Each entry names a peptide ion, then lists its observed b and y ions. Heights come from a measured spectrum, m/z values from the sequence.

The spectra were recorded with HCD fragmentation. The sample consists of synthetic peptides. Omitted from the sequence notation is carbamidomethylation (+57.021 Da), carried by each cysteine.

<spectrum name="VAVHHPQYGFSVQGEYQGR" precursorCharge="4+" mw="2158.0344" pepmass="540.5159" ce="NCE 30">
<peaks>
<pt peak_mz="171.1128" height="0.18" ann="b2"/>
<pt peak_mz="175.1190" height="0.11" ann="y1"/>
<pt peak_mz="232.1404" height="0.18" ann="y2"/>
<pt peak_mz="262.1348" height="0.09" ann="y4(2+)"/>
<pt peak_mz="355.1668" height="0.03" ann="y6(2+)"/>
<pt peak_mz="360.1990" height="0.25" ann="y3"/>
<pt peak_mz="385.2088" height="0.06" ann="b7(2+)"/>
<pt peak_mz="419.1961" height="0.07" ann="y7(2+)"/>
<pt peak_mz="466.7405" height="0.12" ann="b8(2+)"/>
<pt peak_mz="495.2512" height="0.36" ann="b9(2+)"/>
<pt peak_mz="503.2529" height="0.03" ann="b14(3+)"/>
<pt peak_mz="512.2463" height="0.05" ann="y9(2+)"/>
<pt peak_mz="523.2623" height="0.62" ann="y4"/>
<pt peak_mz="544.2991" height="0.14" ann="b5"/>
<pt peak_mz="568.7855" height="0.33" ann="b10(2+)"/>
<pt peak_mz="612.3015" height="0.75" ann="b11(2+)"/>
<pt peak_mz="643.3077" height="0.06" ann="b17(3+)"/>
<pt peak_mz="652.3049" height="0.19" ann="y5"/>
<pt peak_mz="661.8356" height="0.05" ann="b12(2+)"/>
<pt peak_mz="709.3264" height="1.00" ann="y6"/>
<pt peak_mz="725.8649" height="0.07" ann="b13(2+)"/>
<pt peak_mz="754.3757" height="0.10" ann="b14(2+)"/>
<pt peak_mz="769.4104" height="0.06" ann="b7"/>
<pt peak_mz="837.3849" height="0.25" ann="y7"/>
<pt peak_mz="989.4952" height="0.07" ann="b9"/>
<pt peak_mz="1136.5636" height="0.03" ann="b10"/>
</peaks>
</spectrum>

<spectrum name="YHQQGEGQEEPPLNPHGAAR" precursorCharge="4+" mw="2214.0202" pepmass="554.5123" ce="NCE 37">
<peaks>
<pt peak_mz="175.1190" height="0.07" ann="y1"/>
<pt peak_mz="246.1561" height="0.02" ann="y2"/>
<pt peak_mz="256.1404" height="0.08" ann="y5(2+)"/>
<pt peak_mz="301.1295" height="0.20" ann="b2"/>
<pt peak_mz="304.6668" height="0.06" ann="y6(2+)"/>
<pt peak_mz="311.5069" height="0.03" ann="y9(3+)"/>
<pt peak_mz="317.1932" height="0.02" ann="y3"/>
<pt peak_mz="343.8578" height="0.10" ann="y10(3+)"/>
<pt peak_mz="361.6883" height="0.06" ann="y7(2+)"/>
<pt peak_mz="372.1590" height="0.02" ann="b6(2+)"/>
<pt peak_mz="374.2146" height="0.14" ann="y4"/>
<pt peak_mz="400.6697" height="0.02" ann="b7(2+)"/>
<pt peak_mz="418.2303" height="0.03" ann="y8(2+)"/>
<pt peak_mz="429.1881" height="0.12" ann="b3"/>
<pt peak_mz="466.7567" height="0.31" ann="y9(2+)"/>
<pt peak_mz="511.2736" height="0.07" ann="y5"/>
<pt peak_mz="515.2831" height="1.00" ann="y10(2+)"/>
<pt peak_mz="529.2203" height="0.01" ann="b9(2+)"/>
<pt peak_mz="557.2466" height="0.06" ann="b4"/>
<pt peak_mz="608.3263" height="0.51" ann="y6"/>
<pt peak_mz="614.2681" height="0.07" ann="b5"/>
<pt peak_mz="722.3693" height="0.17" ann="y7"/>
<pt peak_mz="743.3107" height="0.15" ann="b6"/>
<pt peak_mz="800.3322" height="0.05" ann="b7"/>
<pt peak_mz="835.4533" height="0.10" ann="y8"/>
<pt peak_mz="928.3907" height="0.06" ann="b8"/>
<pt peak_mz="932.5061" height="0.17" ann="y9"/>
<pt peak_mz="1029.5588" height="0.04" ann="y10"/>
<pt peak_mz="1057.4333" height="0.02" ann="b9"/>
<pt peak_mz="1186.4760" height="0.01" ann="b10"/>
</peaks>
</spectrum>

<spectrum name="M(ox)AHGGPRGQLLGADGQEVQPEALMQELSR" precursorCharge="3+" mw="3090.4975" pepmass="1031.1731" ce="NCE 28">
<peaks>
<pt peak_mz="175.1190" height="0.09" ann="y1"/>
<pt peak_mz="262.1510" height="0.04" ann="y2"/>
<pt peak_mz="356.1387" height="0.08" ann="b3"/>
<pt peak_mz="375.2350" height="0.05" ann="y3"/>
<pt peak_mz="413.1602" height="0.02" ann="b4"/>
<pt peak_mz="454.7114" height="0.03" ann="b9(2+)"/>
<pt peak_mz="504.2776" height="0.04" ann="y4"/>
<pt peak_mz="511.2534" height="0.06" ann="b10(2+)"/>
<pt peak_mz="567.7955" height="0.05" ann="b11(2+)"/>
<pt peak_mz="587.3002" height="0.15" ann="y10(2+)"/>
<pt peak_mz="596.3062" height="0.06" ann="b12(2+)"/>
<pt peak_mz="631.8248" height="0.06" ann="b13(2+)"/>
<pt peak_mz="632.3362" height="0.11" ann="y5"/>
<pt peak_mz="651.3295" height="0.02" ann="y11(2+)"/>
<pt peak_mz="689.3383" height="0.20" ann="b14(2+)"/>
<pt peak_mz="717.8489" height="0.06" ann="b15(2+)"/>
<pt peak_mz="763.3767" height="0.14" ann="y6"/>
<pt peak_mz="765.3851" height="0.02" ann="y13(2+)"/>
<pt peak_mz="781.8782" height="0.19" ann="b16(2+)"/>
<pt peak_mz="846.3995" height="0.50" ann="b17(2+)"/>
<pt peak_mz="876.4608" height="0.11" ann="y7"/>
<pt peak_mz="895.9338" height="0.27" ann="b18(2+)"/>
<pt peak_mz="908.4155" height="0.03" ann="b9"/>
<pt peak_mz="947.4979" height="0.13" ann="y8"/>
<pt peak_mz="950.9571" height="0.02" ann="y17(2+)"/>
<pt peak_mz="959.9631" height="0.27" ann="b19(2+)"/>
<pt peak_mz="979.4678" height="0.03" ann="y18(2+)"/>
<pt peak_mz="1021.4996" height="0.05" ann="b10"/>
<pt peak_mz="1076.5405" height="0.08" ann="y9"/>
<pt peak_mz="1092.5519" height="0.06" ann="y20(2+)"/>
<pt peak_mz="1108.5293" height="0.04" ann="b22(2+)"/>
<pt peak_mz="1134.5836" height="0.10" ann="b11"/>
<pt peak_mz="1173.5933" height="1.00" ann="y10"/>
<pt peak_mz="1191.6051" height="0.03" ann="b12"/>
<pt peak_mz="1230.5916" height="0.03" ann="b24(2+)"/>
<pt peak_mz="1262.6422" height="0.03" ann="b13"/>
<pt peak_mz="1301.6519" height="0.28" ann="y11"/>
<pt peak_mz="1311.6688" height="0.03" ann="y24(2+)"/>
<pt peak_mz="1340.1796" height="0.02" ann="y25(2+)"/>
<pt peak_mz="1368.6903" height="0.03" ann="y26(2+)"/>
<pt peak_mz="1377.6692" height="0.05" ann="b14"/>
<pt peak_mz="1400.7202" height="0.09" ann="y12"/>
<pt peak_mz="1529.7628" height="0.06" ann="y13"/>
<pt peak_mz="1714.8429" height="0.02" ann="y15"/>
<pt peak_mz="1790.8602" height="0.03" ann="b18"/>
</peaks>
</spectrum>

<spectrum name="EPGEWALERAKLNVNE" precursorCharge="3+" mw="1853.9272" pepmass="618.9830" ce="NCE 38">
<peaks>
<pt peak_mz="148.0604" height="0.86" ann="y1"/>
<pt peak_mz="227.1026" height="0.07" ann="b2"/>
<pt peak_mz="262.1034" height="1.00" ann="y2"/>
<pt peak_mz="284.1241" height="0.28" ann="b3"/>
<pt peak_mz="361.1718" height="0.09" ann="y3"/>
<pt peak_mz="472.2696" height="0.07" ann="y8(2+)"/>
<pt peak_mz="475.2147" height="0.04" ann="y4"/>
<pt peak_mz="536.7909" height="0.09" ann="y9(2+)"/>
<pt peak_mz="593.3329" height="0.20" ann="y10(2+)"/>
<pt peak_mz="628.8515" height="0.45" ann="y11(2+)"/>
<pt peak_mz="690.8671" height="0.03" ann="b12(2+)"/>
<pt peak_mz="716.3937" height="0.05" ann="y6"/>
<pt peak_mz="721.8912" height="0.35" ann="y12(2+)"/>
<pt peak_mz="787.4308" height="0.03" ann="y7"/>
<pt peak_mz="797.4229" height="0.07" ann="b14(2+)"/>
<pt peak_mz="814.9232" height="0.16" ann="y14(2+)"/>
<pt peak_mz="943.5320" height="0.07" ann="y8"/>
<pt peak_mz="1072.5746" height="0.10" ann="y9"/>
<pt peak_mz="1185.6586" height="0.13" ann="y10"/>
<pt peak_mz="1256.6957" height="0.10" ann="y11"/>
</peaks>
</spectrum>

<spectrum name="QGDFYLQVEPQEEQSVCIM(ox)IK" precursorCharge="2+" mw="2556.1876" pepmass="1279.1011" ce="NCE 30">
<peaks>
<pt peak_mz="301.1143" height="0.28" ann="b3"/>
<pt peak_mz="407.2323" height="0.13" ann="y3"/>
<pt peak_mz="448.1827" height="0.14" ann="b4"/>
<pt peak_mz="611.2460" height="0.29" ann="b5"/>
<pt peak_mz="680.3470" height="0.68" ann="y5"/>
<pt peak_mz="724.3301" height="0.36" ann="b6"/>
<pt peak_mz="1080.4996" height="0.12" ann="b9"/>
<pt peak_mz="1477.7025" height="1.00" ann="y12"/>
<pt peak_mz="1606.7451" height="0.33" ann="y13"/>
<pt peak_mz="1705.8135" height="0.15" ann="y14"/>
</peaks>
</spectrum>

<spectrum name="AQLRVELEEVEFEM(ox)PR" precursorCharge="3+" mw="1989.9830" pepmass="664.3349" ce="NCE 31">
<peaks>
<pt peak_mz="175.1190" height="0.04" ann="y1"/>
<pt peak_mz="200.1030" height="0.12" ann="b2"/>
<pt peak_mz="272.1717" height="0.31" ann="y2"/>
<pt peak_mz="274.6285" height="0.01" ann="y4(2+)"/>
<pt peak_mz="313.1870" height="0.02" ann="b3"/>
<pt peak_mz="348.1627" height="0.07" ann="y5(2+)"/>
<pt peak_mz="349.2032" height="0.04" ann="b6(2+)"/>
<pt peak_mz="405.7452" height="0.05" ann="b7(2+)"/>
<pt peak_mz="419.2071" height="0.19" ann="y3"/>
<pt peak_mz="462.2182" height="0.01" ann="y7(2+)"/>
<pt peak_mz="469.2881" height="0.05" ann="b4"/>
<pt peak_mz="470.2665" height="0.12" ann="b8(2+)"/>
<pt peak_mz="534.7878" height="0.14" ann="b9(2+)"/>
<pt peak_mz="548.2497" height="0.35" ann="y4"/>
<pt peak_mz="568.3566" height="0.04" ann="b5"/>
<pt peak_mz="584.3220" height="0.03" ann="b10(2+)"/>
<pt peak_mz="648.8433" height="0.01" ann="b11(2+)"/>
<pt peak_mz="695.3181" height="0.70" ann="y5"/>
<pt peak_mz="697.3992" height="0.33" ann="b6"/>
<pt peak_mz="810.4832" height="0.29" ann="b7"/>
<pt peak_mz="824.3607" height="0.68" ann="y6"/>
<pt peak_mz="860.4166" height="0.05" ann="b14(2+)"/>
<pt peak_mz="896.4509" height="0.05" ann="y14(2+)"/>
<pt peak_mz="923.4291" height="0.19" ann="y7"/>
<pt peak_mz="939.5258" height="0.51" ann="b8"/>
<pt peak_mz="1052.4717" height="0.10" ann="y8"/>
<pt peak_mz="1068.5684" height="1.00" ann="b9"/>
<pt peak_mz="1167.6368" height="0.13" ann="b10"/>
<pt peak_mz="1181.5143" height="0.01" ann="y9"/>
<pt peak_mz="1296.6794" height="0.14" ann="b11"/>
</peaks>
</spectrum>

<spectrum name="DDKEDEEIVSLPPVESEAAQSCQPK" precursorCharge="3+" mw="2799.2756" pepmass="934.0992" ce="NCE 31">
<peaks>
<pt peak_mz="147.1128" height="0.13" ann="y1"/>
<pt peak_mz="244.1656" height="0.44" ann="y2"/>
<pt peak_mz="488.1987" height="0.08" ann="b4"/>
<pt peak_mz="532.2548" height="0.06" ann="y4"/>
<pt peak_mz="619.2868" height="0.18" ann="y5"/>
<pt peak_mz="685.8197" height="0.08" ann="b12(2+)"/>
<pt peak_mz="747.3454" height="0.18" ann="y6"/>
<pt peak_mz="764.3590" height="1.00" ann="y14(2+)"/>
<pt peak_mz="818.3825" height="0.26" ann="y7"/>
<pt peak_mz="861.3109" height="0.21" ann="b7"/>
<pt peak_mz="889.4196" height="0.20" ann="y8"/>
<pt peak_mz="974.3949" height="0.29" ann="b8"/>
<pt peak_mz="1105.4943" height="0.15" ann="y10"/>
<pt peak_mz="1160.4954" height="0.14" ann="b10"/>
<pt peak_mz="1234.5369" height="0.14" ann="y11"/>
<pt peak_mz="1273.5795" height="0.17" ann="b11"/>
<pt peak_mz="1430.6581" height="0.13" ann="y13"/>
<pt peak_mz="1527.7108" height="0.13" ann="y14"/>
</peaks>
</spectrum>

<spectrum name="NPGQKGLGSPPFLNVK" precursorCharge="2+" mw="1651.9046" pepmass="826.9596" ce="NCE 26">
<peaks>
<pt peak_mz="147.1128" height="0.06" ann="y1"/>
<pt peak_mz="212.1030" height="0.11" ann="b2"/>
<pt peak_mz="246.1812" height="0.13" ann="y2"/>
<pt peak_mz="269.1244" height="0.04" ann="b3"/>
<pt peak_mz="360.2242" height="0.24" ann="y3"/>
<pt peak_mz="397.1830" height="0.28" ann="b4"/>
<pt peak_mz="473.3082" height="0.11" ann="y4"/>
<pt peak_mz="525.2780" height="0.23" ann="b5"/>
<pt peak_mz="582.2994" height="0.12" ann="b6"/>
<pt peak_mz="590.8091" height="0.04" ann="b12(2+)"/>
<pt peak_mz="620.3766" height="0.01" ann="y5"/>
<pt peak_mz="628.8717" height="0.09" ann="y12(2+)"/>
<pt peak_mz="647.3511" height="0.08" ann="b13(2+)"/>
<pt peak_mz="692.9010" height="0.15" ann="y13(2+)"/>
<pt peak_mz="695.3835" height="0.31" ann="b7"/>
<pt peak_mz="704.3726" height="0.21" ann="b14(2+)"/>
<pt peak_mz="717.4294" height="0.06" ann="y6"/>
<pt peak_mz="721.4117" height="0.62" ann="y14(2+)"/>
<pt peak_mz="752.4050" height="0.11" ann="b8"/>
<pt peak_mz="753.9068" height="0.25" ann="b15(2+)"/>
<pt peak_mz="769.9381" height="1.00" ann="y15(2+)"/>
<pt peak_mz="814.4822" height="0.87" ann="y7"/>
<pt peak_mz="839.4370" height="0.42" ann="b9"/>
<pt peak_mz="901.5142" height="0.17" ann="y8"/>
<pt peak_mz="936.4897" height="0.02" ann="b10"/>
<pt peak_mz="958.5356" height="0.50" ann="y9"/>
<pt peak_mz="1071.6198" height="0.13" ann="y10"/>
<pt peak_mz="1128.6411" height="0.67" ann="y11"/>
<pt peak_mz="1180.6110" height="0.08" ann="b12"/>
<pt peak_mz="1256.7361" height="0.20" ann="y12"/>
<pt peak_mz="1293.6949" height="0.09" ann="b13"/>
<pt peak_mz="1384.7947" height="0.05" ann="y13"/>
<pt peak_mz="1407.7379" height="0.02" ann="b14"/>
<pt peak_mz="1441.8162" height="0.05" ann="y14"/>
<pt peak_mz="1506.8064" height="0.02" ann="b15"/>
</peaks>
</spectrum>

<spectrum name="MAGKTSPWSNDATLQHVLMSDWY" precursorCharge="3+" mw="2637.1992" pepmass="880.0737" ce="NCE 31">
<peaks>
<pt peak_mz="182.0812" height="1.00" ann="y1"/>
<pt peak_mz="203.0849" height="0.10" ann="b2"/>
<pt peak_mz="260.1064" height="0.06" ann="b3"/>
<pt peak_mz="368.1605" height="0.68" ann="y2"/>
<pt peak_mz="388.2013" height="0.17" ann="b4"/>
<pt peak_mz="489.2490" height="0.28" ann="b5"/>
<pt peak_mz="576.2810" height="0.46" ann="b6"/>
<pt peak_mz="588.2611" height="0.06" ann="b11(2+)"/>
<pt peak_mz="701.2599" height="0.08" ann="y5"/>
<pt peak_mz="859.4131" height="0.20" ann="b8"/>
<pt peak_mz="863.4043" height="0.61" ann="b16(2+)"/>
<pt peak_mz="912.9385" height="0.65" ann="b17(2+)"/>
<pt peak_mz="969.4805" height="0.45" ann="b18(2+)"/>
<pt peak_mz="1035.0007" height="0.27" ann="b19(2+)"/>
<pt peak_mz="1136.0303" height="0.56" ann="b21(2+)"/>
</peaks>
</spectrum>

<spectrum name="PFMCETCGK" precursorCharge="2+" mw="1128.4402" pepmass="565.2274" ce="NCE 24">
<peaks>
<pt peak_mz="147.1128" height="0.02" ann="y1"/>
<pt peak_mz="204.1343" height="0.05" ann="y2"/>
<pt peak_mz="245.1284" height="0.50" ann="b2"/>
<pt peak_mz="364.1649" height="0.06" ann="y3"/>
<pt peak_mz="376.1689" height="0.09" ann="b3"/>
<pt peak_mz="443.1668" height="0.03" ann="y7(2+)"/>
<pt peak_mz="465.2126" height="0.09" ann="y4"/>
<pt peak_mz="516.7010" height="0.07" ann="y8(2+)"/>
<pt peak_mz="536.1996" height="0.04" ann="b4"/>
<pt peak_mz="594.2552" height="0.09" ann="y5"/>
<pt peak_mz="665.2422" height="0.04" ann="b5"/>
<pt peak_mz="754.2858" height="0.36" ann="y6"/>
<pt peak_mz="766.2899" height="0.02" ann="b6"/>
<pt peak_mz="885.3263" height="1.00" ann="y7"/>
<pt peak_mz="926.3205" height="0.02" ann="b7"/>
<pt peak_mz="1032.3948" height="0.41" ann="y8"/>
</peaks>
</spectrum>

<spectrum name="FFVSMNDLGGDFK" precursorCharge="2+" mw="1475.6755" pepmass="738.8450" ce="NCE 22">
<peaks>
<pt peak_mz="147.1128" height="0.03" ann="y1"/>
<pt peak_mz="294.1812" height="0.09" ann="y2"/>
<pt peak_mz="295.1441" height="1.00" ann="b2"/>
<pt peak_mz="394.2125" height="0.33" ann="b3"/>
<pt peak_mz="409.2082" height="0.02" ann="y3"/>
<pt peak_mz="466.2296" height="0.05" ann="y4"/>
<pt peak_mz="481.2445" height="0.09" ann="b4"/>
<pt peak_mz="498.7264" height="0.01" ann="y9(2+)"/>
<pt peak_mz="523.2511" height="0.16" ann="y5"/>
<pt peak_mz="542.2424" height="0.02" ann="y10(2+)"/>
<pt peak_mz="591.7766" height="0.30" ann="y11(2+)"/>
<pt peak_mz="612.2850" height="0.05" ann="b5"/>
<pt peak_mz="636.3351" height="0.08" ann="y6"/>
<pt peak_mz="665.3108" height="0.09" ann="y12(2+)"/>
<pt peak_mz="726.3279" height="0.02" ann="b6"/>
<pt peak_mz="751.3621" height="0.09" ann="y7"/>
<pt peak_mz="841.3549" height="0.03" ann="b7"/>
<pt peak_mz="865.4050" height="0.32" ann="y8"/>
<pt peak_mz="954.4390" height="0.02" ann="b8"/>
<pt peak_mz="996.4455" height="0.23" ann="y9"/>
<pt peak_mz="1011.4604" height="0.01" ann="b9"/>
<pt peak_mz="1068.4819" height="0.01" ann="b10"/>
<pt peak_mz="1083.4775" height="0.99" ann="y10"/>
<pt peak_mz="1182.5459" height="0.72" ann="y11"/>
<pt peak_mz="1329.6144" height="0.02" ann="y12"/>
<pt peak_mz="1330.5773" height="0.02" ann="b12"/>
</peaks>
</spectrum>

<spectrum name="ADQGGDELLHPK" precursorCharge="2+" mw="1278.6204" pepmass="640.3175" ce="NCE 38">
<peaks>
<pt peak_mz="147.1128" height="0.16" ann="y1"/>
<pt peak_mz="187.0713" height="0.33" ann="b2"/>
<pt peak_mz="244.1656" height="1.00" ann="y2"/>
<pt peak_mz="315.1299" height="0.03" ann="b3"/>
<pt peak_mz="381.2245" height="0.42" ann="y3"/>
<pt peak_mz="494.3085" height="0.16" ann="y4"/>
<pt peak_mz="607.3926" height="0.14" ann="y5"/>
<pt peak_mz="736.4352" height="0.11" ann="y6"/>
<pt peak_mz="851.4622" height="0.08" ann="y7"/>
<pt peak_mz="908.4836" height="0.11" ann="y8"/>
<pt peak_mz="965.5051" height="0.31" ann="y9"/>
</peaks>
</spectrum>

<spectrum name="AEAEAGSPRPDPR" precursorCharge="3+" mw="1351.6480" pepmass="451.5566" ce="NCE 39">
<peaks>
<pt peak_mz="175.1190" height="0.32" ann="y1"/>
<pt peak_mz="201.0870" height="0.27" ann="b2"/>
<pt peak_mz="272.1241" height="0.04" ann="b3"/>
<pt peak_mz="272.1717" height="1.00" ann="y2"/>
<pt peak_mz="441.2330" height="0.02" ann="y8(2+)"/>
<pt peak_mz="476.7516" height="0.03" ann="y9(2+)"/>
<pt peak_mz="484.2514" height="0.01" ann="y4"/>
<pt peak_mz="541.2729" height="0.01" ann="y10(2+)"/>
<pt peak_mz="576.7914" height="0.02" ann="y11(2+)"/>
</peaks>
</spectrum>